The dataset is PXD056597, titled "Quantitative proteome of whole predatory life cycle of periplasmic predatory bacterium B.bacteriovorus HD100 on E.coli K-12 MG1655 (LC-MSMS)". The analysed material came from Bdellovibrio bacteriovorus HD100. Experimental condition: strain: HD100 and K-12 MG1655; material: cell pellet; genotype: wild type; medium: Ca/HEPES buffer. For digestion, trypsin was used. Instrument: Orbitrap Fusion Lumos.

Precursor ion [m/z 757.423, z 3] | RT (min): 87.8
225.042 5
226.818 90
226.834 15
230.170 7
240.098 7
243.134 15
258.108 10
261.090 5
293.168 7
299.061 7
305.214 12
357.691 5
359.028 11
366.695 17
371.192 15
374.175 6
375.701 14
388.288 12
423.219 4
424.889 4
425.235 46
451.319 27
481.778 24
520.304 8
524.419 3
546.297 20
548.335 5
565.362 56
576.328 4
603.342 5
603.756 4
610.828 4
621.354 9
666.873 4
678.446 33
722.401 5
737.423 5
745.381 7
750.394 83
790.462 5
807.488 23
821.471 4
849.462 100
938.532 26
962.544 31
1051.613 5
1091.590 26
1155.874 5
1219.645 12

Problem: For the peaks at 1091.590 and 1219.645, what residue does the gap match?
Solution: Peak-to-peak difference 128.055; matches glutamine (Q), residue mass 128.059.

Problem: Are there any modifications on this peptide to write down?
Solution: Yes, namely a TMTpro tag on the N-terminus and a TMTpro tag on K15.

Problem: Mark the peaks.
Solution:
mz,ion
849.46,b_6
750.39,b_5
565.36,y_2
678.45,y_3
962.54,b_7
451.32,y_1
938.53,y_5
1091.59,b_8
807.49,y_4
243.13,internal-LE
371.19,internal-LEQ
1219.65,b_9
305.21,intact tag
258.11,internal-EQ
621.35,b_4
520.30,b_3
240.10,internal-EQ-H2O
374.18,internal-IME
603.34,b_4-H2O
548.34,y_2-NH3
790.46,y_4-NH3
1051.61,y_6
261.09,internal-ME
722.40,a_5
821.47,a_6

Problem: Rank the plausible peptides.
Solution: [TMTpro]-GASTEVLEQIMELNK[TMTpro] - 99%

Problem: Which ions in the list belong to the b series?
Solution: b3, b4, b5, b6, b7, b8 and b9.

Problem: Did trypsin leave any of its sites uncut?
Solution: Missed sites: 0.